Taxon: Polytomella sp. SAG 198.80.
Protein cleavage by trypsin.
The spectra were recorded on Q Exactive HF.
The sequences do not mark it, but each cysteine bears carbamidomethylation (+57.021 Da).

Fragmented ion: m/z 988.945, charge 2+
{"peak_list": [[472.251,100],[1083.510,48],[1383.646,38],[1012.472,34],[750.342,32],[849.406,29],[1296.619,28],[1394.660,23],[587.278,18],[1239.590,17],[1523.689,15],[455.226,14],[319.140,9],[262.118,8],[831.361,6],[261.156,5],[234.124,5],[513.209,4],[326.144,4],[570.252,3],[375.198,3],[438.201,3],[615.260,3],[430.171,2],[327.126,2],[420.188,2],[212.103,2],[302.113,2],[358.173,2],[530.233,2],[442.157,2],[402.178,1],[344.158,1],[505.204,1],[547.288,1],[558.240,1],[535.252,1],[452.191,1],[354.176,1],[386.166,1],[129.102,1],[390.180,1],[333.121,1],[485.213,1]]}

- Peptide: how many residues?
  Length: 19 residues.

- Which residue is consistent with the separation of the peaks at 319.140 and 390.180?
  The distance between the peaks is 71.040, which fits the residue mass of alanine (A), 71.037.

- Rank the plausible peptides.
  NFGAGM[Oxidation]SGGVAYVYDPNNK (99%)

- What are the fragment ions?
  261.156 is y2 +NK | 375.198 is y3 +N | 472.251 is y4 +P | 587.278 is y5 +D | 750.342 is y6 +Y | 849.406 is y7 +V | 1012.472 is y8 +Y | 1083.510 is y9 +A | 1239.590 is y11 +GV | 1296.619 is y12 +G | 1383.646 is y13 +S | 262.118 is b2 +NF | 319.140 is b3 +G | 390.180 is b4 +A | 129.102 is y1-H2O | 358.173 is y3-NH3 | 455.226 is y4-NH3 | 570.252 is y5-NH3 | 302.113 is b3-NH3 | 430.171 is b5-NH3 | 530.233 is b6-CH4SO | 234.124 is a2 | 212.103 is PN internal | 326.144 is PNN internal | 333.121 is GAGM[Oxidation] internal

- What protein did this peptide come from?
  Glutamine amidotransferase type-2 domain-containing protein (PPAR00522_LOCUS19650, A0A7S0VRE8, Polytomella parva), residues 1529 to 1547 (not unique: other genes encoding it, 2).

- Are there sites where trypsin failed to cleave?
  No missed sites.

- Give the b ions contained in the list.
  b2, b3 and b4.